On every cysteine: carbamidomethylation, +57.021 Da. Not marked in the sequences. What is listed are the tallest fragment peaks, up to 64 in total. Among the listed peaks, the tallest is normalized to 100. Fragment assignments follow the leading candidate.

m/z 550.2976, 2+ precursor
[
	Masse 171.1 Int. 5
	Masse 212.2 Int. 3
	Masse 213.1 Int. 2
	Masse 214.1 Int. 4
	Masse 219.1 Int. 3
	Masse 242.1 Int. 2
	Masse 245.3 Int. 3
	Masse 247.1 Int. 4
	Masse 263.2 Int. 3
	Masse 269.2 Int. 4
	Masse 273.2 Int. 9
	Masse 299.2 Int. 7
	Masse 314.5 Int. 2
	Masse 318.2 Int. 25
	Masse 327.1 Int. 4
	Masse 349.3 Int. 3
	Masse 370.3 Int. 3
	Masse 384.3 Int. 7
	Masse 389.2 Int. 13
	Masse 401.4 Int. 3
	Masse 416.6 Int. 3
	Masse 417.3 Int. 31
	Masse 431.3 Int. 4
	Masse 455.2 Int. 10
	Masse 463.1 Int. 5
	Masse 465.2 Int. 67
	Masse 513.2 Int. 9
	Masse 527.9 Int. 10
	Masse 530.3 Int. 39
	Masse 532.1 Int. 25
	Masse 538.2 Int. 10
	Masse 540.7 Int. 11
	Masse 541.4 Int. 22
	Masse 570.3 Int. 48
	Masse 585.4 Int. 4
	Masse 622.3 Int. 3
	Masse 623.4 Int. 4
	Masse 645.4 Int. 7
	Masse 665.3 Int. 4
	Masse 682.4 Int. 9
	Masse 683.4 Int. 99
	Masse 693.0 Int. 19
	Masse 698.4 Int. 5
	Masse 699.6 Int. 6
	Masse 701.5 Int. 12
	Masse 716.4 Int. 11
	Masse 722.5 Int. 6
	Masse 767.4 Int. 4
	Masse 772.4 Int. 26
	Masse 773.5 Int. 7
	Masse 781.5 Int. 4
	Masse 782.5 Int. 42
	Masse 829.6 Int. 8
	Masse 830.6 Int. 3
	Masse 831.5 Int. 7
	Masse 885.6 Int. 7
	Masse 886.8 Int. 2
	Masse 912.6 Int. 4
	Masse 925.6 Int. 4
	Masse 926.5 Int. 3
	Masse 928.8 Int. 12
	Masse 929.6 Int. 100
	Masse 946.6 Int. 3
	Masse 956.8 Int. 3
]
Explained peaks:
269.2  y2 +NK[Label:13C(6)15N(2)]
384.3  y3 +D
455.2  y4 +A
570.3  y5 +D
683.4  y6 +L
782.5  y7 +V
929.6  y8 +F
465.2  y8²⁺
171.1  b2 +AV
318.2  b3 +F
417.3  b4 +V
530.3  b5 +L
645.4  b6 +D
716.4  b7 +A
831.5  b8 +D
665.3  y6-H2O
698.4  b7-H2O
389.2  a4
541.4  parent-H2O²⁺
Candidate peptides:
1. AVFVLDADNK[Label:13C(6)15N(2)] (99%)
Mods: a heavy SILAC label on K10; Molecular formula: C43[13C]6H78N10[15N]2O16; Calculated mass: 1098.5801 Da; Explained intensity: 65%; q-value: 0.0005; Protein match: Thiol peroxidase (tpx, A0A0H3K8R4); Precursor neutral mass: 1098.581 Da; Order not shown by the fragments: A1-V2, N9-K10

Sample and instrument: Sample source (organism): Staphylococcus aureus subsp. aureus str. Newman. The sample: strain: Newman; material: cells; medium: chemically defined medium without methionine; treatment: methionine addition after methionine deprivation; dose: 10 mM methionine. Enzyme: trypsin. Fragment masses are of low resolution, good to about 0.5 m/z.